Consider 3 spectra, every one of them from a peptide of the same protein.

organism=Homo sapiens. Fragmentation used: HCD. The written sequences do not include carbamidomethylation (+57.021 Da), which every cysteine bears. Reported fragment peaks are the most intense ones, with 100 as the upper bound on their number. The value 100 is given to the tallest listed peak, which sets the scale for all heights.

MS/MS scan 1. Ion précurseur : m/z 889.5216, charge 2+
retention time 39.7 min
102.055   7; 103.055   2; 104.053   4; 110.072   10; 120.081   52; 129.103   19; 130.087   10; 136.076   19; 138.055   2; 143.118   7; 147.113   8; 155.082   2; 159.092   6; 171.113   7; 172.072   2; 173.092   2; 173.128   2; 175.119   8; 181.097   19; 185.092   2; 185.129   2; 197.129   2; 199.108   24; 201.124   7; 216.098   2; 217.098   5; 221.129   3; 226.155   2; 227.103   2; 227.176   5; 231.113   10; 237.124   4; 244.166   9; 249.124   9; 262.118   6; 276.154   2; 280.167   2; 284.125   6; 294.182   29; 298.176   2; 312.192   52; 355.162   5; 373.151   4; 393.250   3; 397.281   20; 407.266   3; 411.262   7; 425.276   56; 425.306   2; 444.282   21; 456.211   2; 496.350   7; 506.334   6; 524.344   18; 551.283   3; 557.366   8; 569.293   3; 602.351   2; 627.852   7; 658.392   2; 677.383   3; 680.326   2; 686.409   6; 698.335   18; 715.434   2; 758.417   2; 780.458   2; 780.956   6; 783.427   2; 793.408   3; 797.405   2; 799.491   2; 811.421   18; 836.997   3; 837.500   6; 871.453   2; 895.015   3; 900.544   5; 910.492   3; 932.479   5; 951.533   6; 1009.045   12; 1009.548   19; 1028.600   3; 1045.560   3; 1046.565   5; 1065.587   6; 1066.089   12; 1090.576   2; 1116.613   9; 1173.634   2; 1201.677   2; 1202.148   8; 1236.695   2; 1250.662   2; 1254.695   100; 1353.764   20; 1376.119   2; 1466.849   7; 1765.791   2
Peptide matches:
1. PTIIVPEQTIEIPSIK: 99%
Assigned peaks:
  102.055 imm(E)
  129.103 y_1-H2O
  130.087 y_1-NH3
  147.113 y_1
  171.113 a_2
  173.128 internal-SI-CO
  181.097 b_2-H2O
  185.092 internal-PS
  197.129 internal-VP
  199.108 b_2
  201.124 internal-SI
  227.103 internal-PE
  227.176 internal-II
  280.167 internal-IPS-H2O
  294.182 b_3-H2O
  298.176 internal-IPS
  312.192 b_3
  355.162 internal-PEQ
  397.281 a_4
  407.266 b_4-H2O
  411.262 internal-IPSI
  425.276 b_4
  444.282 y_4
  456.211 internal-PEQT
  496.350 a_5
  506.334 b_5-H2O
  524.344 b_5
  557.366 y_5
  569.293 internal-PEQTI
  627.852 y_11^2+
  677.383 y_12^2+
  686.409 y_6
  698.335 internal-PEQTIE
  799.491 y_7
  900.544 y_8
  1028.600 y_9
  1236.695 y_11-H2O
  1254.695 y_11
  1353.764 y_12
  1466.849 y_13

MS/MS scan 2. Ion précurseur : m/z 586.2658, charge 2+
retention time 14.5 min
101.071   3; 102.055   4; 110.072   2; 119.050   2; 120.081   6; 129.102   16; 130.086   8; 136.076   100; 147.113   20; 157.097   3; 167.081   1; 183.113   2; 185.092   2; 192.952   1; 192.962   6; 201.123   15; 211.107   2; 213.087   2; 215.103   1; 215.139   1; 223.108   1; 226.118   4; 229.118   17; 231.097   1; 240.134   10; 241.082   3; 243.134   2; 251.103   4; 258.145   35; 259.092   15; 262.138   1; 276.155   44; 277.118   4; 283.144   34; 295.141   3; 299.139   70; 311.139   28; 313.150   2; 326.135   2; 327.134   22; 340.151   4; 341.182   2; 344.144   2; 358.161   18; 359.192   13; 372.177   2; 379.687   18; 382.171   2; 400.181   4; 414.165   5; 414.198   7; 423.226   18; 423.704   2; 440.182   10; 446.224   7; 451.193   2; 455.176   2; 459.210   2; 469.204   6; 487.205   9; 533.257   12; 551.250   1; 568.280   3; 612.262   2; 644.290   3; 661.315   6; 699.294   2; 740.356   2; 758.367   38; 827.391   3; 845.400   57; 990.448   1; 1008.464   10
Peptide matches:
1. YYSPQSSPDK: 99%
Assigned peaks:
  101.071 imm(Q)
  129.102 y_1-H2O
  130.086 y_1-NH3
  136.076 imm(Y)
  147.113 y_1
  157.097 internal-SP-CO
  167.081 internal-SP-H2O
  185.092 internal-SP
  213.087 internal-PD
  223.108 internal-YS-CO
  226.118 internal-PQ
  251.103 internal-YS
  262.138 y_2
  295.141 internal-SPQ-H2O
  299.139 a_2
  313.150 internal-SPQ
  327.134 b_2
  341.182 y_3-H2O
  359.192 y_3
  379.687 y_7^2+
  400.181 internal-SPQS
  414.165 b_3
  414.198 y_8-H2O^2+
  446.224 y_4
  533.257 y_5
  612.262 internal-PQSSPD
  644.290 y_6-NH3
  661.315 y_6
  740.356 y_7-H2O
  758.367 y_7
  827.391 y_8-H2O
  845.400 y_8
  990.448 y_9-H2O
  1008.464 y_9

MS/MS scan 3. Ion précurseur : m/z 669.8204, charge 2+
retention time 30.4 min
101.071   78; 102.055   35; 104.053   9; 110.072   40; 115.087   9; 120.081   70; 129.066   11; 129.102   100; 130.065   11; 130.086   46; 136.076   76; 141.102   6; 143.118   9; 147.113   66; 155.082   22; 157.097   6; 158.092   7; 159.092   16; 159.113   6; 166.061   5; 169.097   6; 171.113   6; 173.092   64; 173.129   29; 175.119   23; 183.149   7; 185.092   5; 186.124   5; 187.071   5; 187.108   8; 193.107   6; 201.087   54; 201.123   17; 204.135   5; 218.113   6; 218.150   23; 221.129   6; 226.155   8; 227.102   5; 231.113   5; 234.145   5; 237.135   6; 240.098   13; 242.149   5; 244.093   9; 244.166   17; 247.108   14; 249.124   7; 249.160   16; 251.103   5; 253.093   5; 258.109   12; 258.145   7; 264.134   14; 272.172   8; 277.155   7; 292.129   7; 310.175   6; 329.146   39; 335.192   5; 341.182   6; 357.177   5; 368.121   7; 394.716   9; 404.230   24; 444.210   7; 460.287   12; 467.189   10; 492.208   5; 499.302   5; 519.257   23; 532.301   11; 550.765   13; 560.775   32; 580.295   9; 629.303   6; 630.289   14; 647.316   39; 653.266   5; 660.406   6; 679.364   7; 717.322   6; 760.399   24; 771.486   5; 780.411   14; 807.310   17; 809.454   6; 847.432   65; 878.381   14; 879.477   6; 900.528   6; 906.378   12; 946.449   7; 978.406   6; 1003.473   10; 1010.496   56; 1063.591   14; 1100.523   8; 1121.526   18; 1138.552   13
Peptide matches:
1. AEQYSIQDWAK: 99%
Assigned peaks:
  101.071 imm(Q)
  102.055 imm(E)
  129.102 y_1-H2O
  130.086 y_1-NH3
  136.076 imm(Y)
  147.113 y_1
  159.092 imm(W)
  173.092 a_2
  201.087 b_2
  201.123 y_2-NH3
  218.150 y_2
  240.098 internal-EQ-H2O
  242.149 internal-IQ
  244.093 internal-QD
  251.103 internal-YS
  258.109 internal-EQ
  264.134 internal-QY-CO
  292.129 internal-QY
  329.146 b_3
  357.177 internal-IQD
  404.230 y_3
  444.210 internal-SIQD
  492.208 b_4
  519.257 y_4
  560.775 y_9-H2O^2+
  629.303 y_5-H2O
  630.289 y_5-NH3
  647.316 y_5
  760.399 y_6
  847.432 y_7
  1010.496 y_8
  1121.526 y_9-NH3
  1138.552 y_9

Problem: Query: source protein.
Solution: Apolipoprotein B-100 (APOB, P04114).